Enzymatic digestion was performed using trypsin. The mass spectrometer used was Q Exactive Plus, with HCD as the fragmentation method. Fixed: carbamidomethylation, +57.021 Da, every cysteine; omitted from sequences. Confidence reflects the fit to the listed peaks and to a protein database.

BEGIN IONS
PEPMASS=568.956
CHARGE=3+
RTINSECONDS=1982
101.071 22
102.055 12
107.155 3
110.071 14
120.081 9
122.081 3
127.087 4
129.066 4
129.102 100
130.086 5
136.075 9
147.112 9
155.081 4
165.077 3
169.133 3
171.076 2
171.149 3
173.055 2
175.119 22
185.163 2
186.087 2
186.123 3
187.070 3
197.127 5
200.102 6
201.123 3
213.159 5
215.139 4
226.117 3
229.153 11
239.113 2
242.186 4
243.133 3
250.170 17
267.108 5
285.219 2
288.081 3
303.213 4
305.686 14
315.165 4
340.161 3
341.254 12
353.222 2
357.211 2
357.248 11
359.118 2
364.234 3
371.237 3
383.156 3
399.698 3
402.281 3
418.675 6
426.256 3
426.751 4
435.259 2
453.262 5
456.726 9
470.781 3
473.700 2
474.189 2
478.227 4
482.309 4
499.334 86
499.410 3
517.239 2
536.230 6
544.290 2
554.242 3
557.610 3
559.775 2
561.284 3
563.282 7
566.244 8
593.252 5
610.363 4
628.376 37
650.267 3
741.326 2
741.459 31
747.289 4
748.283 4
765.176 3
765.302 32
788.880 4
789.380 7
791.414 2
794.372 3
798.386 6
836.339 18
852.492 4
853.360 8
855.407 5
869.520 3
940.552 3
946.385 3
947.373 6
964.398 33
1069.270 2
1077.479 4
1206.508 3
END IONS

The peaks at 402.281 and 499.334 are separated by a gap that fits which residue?
The spacing comes out at 97.053. That corresponds to proline (P), residue mass 97.053.

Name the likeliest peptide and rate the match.
KGEYDGDAQIEPVKR (confidence 0.99)

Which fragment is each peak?
101.071: Imm-Q; 102.055: Imm-E; 136.075: Imm-Y; 169.133: int(PV-CO); 173.055: int(DG); 175.119: y(1); 186.123: b(2); 187.070: int(GE); 197.127: int(PV); 200.102: int(AQ); 215.139: int(IE-CO); 243.133: int(IE); 250.170: y(4) 2+; 288.081: int(DGD); 303.213: y(2); 305.686: y(5)-H2O 2+; 315.165: b(3); 359.118: int(DGDA); 371.237: y(6) 2+; 383.156: b(7) 2+; 402.281: y(3); 418.675: b(8) 2+; 426.256: y(7)-H2O 2+; 426.751: y(7)-NH3 2+; 435.259: y(7) 2+; 470.781: y(8) 2+; 473.700: b(9)-H2O 2+; 474.189: b(9)-NH3 2+; 478.227: b(4); 482.309: y(4)-NH3; 499.334: y(4); 563.282: p-NH3 3+; 593.252: b(5); 610.363: y(5)-H2O; 628.376: y(5); 650.267: b(6); 741.459: y(6); 747.289: b(7)-H2O; 748.283: b(7)-NH3; 765.302: b(7); 788.880: y(14) 2+; 789.380: y(14) 2+ 13C; 836.339: b(8); 852.492: y(7)-NH3; 869.520: y(7); 940.552: y(8); 946.385: b(9)-H2O; 947.373: b(9)-NH3; 964.398: b(9); 1077.479: b(10); 1206.508: b(11)

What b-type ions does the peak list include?
b2, b3, b4, b5, b6, b7, b8, b9, b10 and b11.

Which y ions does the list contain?
y1, y2, y3, y4, y5, y6, y7, y8 and y14.

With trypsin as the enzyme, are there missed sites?
The peptide has 2, after K1 and K14.

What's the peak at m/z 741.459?
m/z 741.459, ion y(6), the last 6 residues (IEPVKR), charge 1+.